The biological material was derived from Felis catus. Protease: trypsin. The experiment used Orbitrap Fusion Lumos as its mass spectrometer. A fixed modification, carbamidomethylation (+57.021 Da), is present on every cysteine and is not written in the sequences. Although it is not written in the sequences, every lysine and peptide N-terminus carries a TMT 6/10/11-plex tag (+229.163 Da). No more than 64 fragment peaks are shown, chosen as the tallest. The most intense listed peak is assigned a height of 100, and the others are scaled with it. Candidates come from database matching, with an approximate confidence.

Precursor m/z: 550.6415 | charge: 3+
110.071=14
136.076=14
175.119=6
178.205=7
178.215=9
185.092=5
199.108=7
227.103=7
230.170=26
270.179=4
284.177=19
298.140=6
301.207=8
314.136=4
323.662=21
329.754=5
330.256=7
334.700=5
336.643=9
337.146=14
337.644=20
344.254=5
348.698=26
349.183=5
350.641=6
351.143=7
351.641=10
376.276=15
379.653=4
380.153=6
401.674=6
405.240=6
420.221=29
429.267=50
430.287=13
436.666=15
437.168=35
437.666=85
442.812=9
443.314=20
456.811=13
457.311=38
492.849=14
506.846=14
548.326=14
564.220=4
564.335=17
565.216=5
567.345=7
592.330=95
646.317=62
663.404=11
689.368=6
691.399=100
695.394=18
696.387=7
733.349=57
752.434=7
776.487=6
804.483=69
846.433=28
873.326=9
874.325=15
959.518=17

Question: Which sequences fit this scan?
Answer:
1. AQYVLISPEASSR: secure

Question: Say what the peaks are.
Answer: y1 175.119, y3 349.183, y4 420.221, y6 646.317, y6^2+ 323.662, y7 733.349, y8 846.433, y9 959.518, b1 301.207, b2 429.267, b3 592.330, b4 691.399, b5 804.483, a3 564.335, a4 663.404, a5 776.487, int(SP) 185.092, int(PE-CO) 199.108, int(PE) 227.103, int(PEA) 298.140, int(SPE) 314.136, Imm-Y 136.076, cleaved tag 230.170

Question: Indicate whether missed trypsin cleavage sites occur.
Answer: Zero.

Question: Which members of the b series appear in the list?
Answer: b1, b2, b3, b4 and b5.

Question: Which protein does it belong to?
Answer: Phosphatidylinositol-glycan-specific phospholipase D (GPLD1, A0ABI7ZE68), residues 786 to 798.